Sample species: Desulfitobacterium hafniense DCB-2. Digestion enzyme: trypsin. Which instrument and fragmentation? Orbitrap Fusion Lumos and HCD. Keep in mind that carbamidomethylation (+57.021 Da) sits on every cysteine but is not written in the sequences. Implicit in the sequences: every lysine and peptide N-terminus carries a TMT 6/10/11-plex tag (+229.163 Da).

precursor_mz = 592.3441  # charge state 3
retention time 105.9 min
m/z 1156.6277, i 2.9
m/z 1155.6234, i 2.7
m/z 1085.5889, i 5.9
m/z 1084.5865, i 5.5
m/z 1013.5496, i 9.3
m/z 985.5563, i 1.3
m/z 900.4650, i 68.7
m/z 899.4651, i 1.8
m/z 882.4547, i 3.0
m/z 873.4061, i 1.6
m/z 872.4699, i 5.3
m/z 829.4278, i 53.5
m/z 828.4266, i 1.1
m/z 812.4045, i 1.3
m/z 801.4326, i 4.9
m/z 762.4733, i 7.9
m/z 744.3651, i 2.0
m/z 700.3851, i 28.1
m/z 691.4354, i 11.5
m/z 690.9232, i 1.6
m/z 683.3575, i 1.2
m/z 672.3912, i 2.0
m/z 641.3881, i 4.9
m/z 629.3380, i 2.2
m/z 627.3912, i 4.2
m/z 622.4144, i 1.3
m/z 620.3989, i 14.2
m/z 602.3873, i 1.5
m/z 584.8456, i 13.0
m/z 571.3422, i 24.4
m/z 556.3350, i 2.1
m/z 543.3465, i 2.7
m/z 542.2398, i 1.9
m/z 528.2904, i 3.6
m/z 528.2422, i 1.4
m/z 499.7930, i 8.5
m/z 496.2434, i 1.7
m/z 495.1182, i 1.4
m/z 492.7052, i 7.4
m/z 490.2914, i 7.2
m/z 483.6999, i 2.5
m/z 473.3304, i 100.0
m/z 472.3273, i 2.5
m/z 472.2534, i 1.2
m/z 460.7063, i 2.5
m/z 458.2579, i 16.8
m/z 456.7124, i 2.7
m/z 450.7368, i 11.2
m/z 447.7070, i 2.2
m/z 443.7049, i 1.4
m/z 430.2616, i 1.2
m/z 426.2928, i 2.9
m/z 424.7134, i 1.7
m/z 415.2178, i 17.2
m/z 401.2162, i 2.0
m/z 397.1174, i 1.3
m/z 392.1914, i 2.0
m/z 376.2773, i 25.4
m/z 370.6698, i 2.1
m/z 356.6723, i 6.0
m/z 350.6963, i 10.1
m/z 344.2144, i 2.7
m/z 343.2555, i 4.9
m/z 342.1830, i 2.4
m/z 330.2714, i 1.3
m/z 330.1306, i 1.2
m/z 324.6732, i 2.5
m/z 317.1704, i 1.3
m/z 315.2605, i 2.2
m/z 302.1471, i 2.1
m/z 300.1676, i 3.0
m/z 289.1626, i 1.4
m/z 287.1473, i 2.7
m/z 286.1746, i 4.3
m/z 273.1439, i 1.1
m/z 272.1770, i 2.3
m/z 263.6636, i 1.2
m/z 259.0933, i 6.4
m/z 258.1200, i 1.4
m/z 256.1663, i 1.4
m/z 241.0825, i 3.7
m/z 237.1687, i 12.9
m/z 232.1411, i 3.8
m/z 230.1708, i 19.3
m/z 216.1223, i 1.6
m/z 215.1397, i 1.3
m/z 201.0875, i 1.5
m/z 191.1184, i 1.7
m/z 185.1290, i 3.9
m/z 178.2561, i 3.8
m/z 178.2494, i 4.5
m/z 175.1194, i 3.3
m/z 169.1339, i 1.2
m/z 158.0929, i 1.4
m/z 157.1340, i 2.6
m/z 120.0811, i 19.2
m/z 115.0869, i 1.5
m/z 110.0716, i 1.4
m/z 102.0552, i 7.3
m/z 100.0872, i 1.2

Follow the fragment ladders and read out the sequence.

Since the precursor at m/z 592.3441 has charge 3+, its neutral mass is 1774.010 Da.

The y ions, taken from the C-terminus, build up from water plus a proton (19.018):
y1 376.2773: +357.2595 = K(+229.16)
y2 473.3304: +97.0531 = P
y3 620.3989: +147.0685 = F
y4 691.4354: +71.0365 = A
y5 762.4733: +71.0379 = A
Last y ion to whole peptide (MH+): 1012.54 = unidentified residues

b ions read from the N-terminal end; the starting point is a proton (1.007):
b1 344.2144: +343.2071 = N with the terminal +229.16
b2 458.2579: +114.0435 = N
b3 571.3422: +113.0843 = L/I
b4 700.3851: +129.0429 = E
b5 829.4278: +129.0427 = E
b6 900.4650: +71.0372 = A
b7 1013.5496: +113.0846 = L/I
b8 1084.5865: +71.0369 = A
b9 1155.6234: +71.0369 = A
The gap from the last b ion to the whole peptide (MH+, less water) is 601.38, which corresponds to unidentified residues

The peptide assignment is NNLEEALAAFPK, for which the calculated mass is 1774.003 Da. The mass differences alone cannot distinguish L from I.

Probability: 99%
Peak labels:
| m/z | ion |
|---|---|
| 102.0552 | immonium E |
| 120.0811 | immonium F |
| 157.1340 | AL-CO internal |
| 185.1290 | AL internal |
| 201.0875 | EA internal |
| 230.1708 | intact tag |
| 237.1687 | y2++ |
| 241.0825 | EE-H2O internal |
| 256.1663 | ALA internal |
| 259.0933 | EE internal |
| 330.1306 | EEA internal |
| 344.2144 | b1 |
| 376.2773 | y1 |
| 430.2616 | a2 |
| 458.2579 | b2 |
| 473.3304 | y2 |
| 543.3465 | a3 |
| 571.3422 | b3 |
| 602.3873 | y3-H2O |
| 620.3989 | y3 |
| 672.3912 | a4 |
| 683.3575 | b4-NH3 |
| 691.4354 | y4 |
| 700.3851 | b4 |
| 762.4733 | y5 |
| 801.4326 | a5 |
| 812.4045 | b5-NH3 |
| 829.4278 | b5 |
| 872.4699 | a6 |
| 882.4547 | b6-H2O |
| 900.4650 | b6 |
| 985.5563 | a7 |
| 1013.5496 | b7 |
| 1084.5865 | b8 |
| 1085.5889 | b8 M+1 |
| 1155.6234 | b9 |
| 1156.6277 | b9 M+1 |